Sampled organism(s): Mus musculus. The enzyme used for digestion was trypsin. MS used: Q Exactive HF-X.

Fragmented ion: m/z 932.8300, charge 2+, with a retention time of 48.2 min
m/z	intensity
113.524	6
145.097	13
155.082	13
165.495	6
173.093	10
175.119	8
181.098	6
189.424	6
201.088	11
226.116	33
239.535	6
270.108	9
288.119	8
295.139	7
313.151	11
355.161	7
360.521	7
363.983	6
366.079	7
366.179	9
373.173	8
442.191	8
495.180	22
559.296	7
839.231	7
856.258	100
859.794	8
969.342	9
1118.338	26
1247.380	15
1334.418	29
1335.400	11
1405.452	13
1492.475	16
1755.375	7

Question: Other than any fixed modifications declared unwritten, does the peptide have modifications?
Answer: Yes, this peptide has methylthio (MMTS) blocking on C9, methylthio (MMTS) blocking on C12 and methylthio (MMTS) blocking on C14.

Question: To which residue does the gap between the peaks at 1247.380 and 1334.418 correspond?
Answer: The gap amounts to 87.038; the matching residue is serine (S) at residue mass 87.032.

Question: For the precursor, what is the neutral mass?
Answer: 1863.645 Da, i.e. (m/z − 1.00728) × 2.

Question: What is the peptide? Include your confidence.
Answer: ATAESASEC[Methylthio]LPC[Methylthio]DC[Methylthio]NGR, probability 99%

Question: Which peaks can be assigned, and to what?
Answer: y7 856.258, b3-H2O 226.116, y11 1334.418, y9 1118.338, y4 495.180, y13 1492.475, y10 1247.380, y12 1405.452, b2-H2O 155.082, a2 145.097, int AE 201.088, b2 173.093, int AES-H2O 270.108, y8 969.342, int AES 288.119, b5-H2O 442.191, y1 175.119, b4 373.173, int SEC[Methylthio] 366.079, y7-NH3 839.231, b4-H2O 355.161

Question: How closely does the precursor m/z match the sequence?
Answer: Calc. m/z 932.8267, error +3.6 ppm.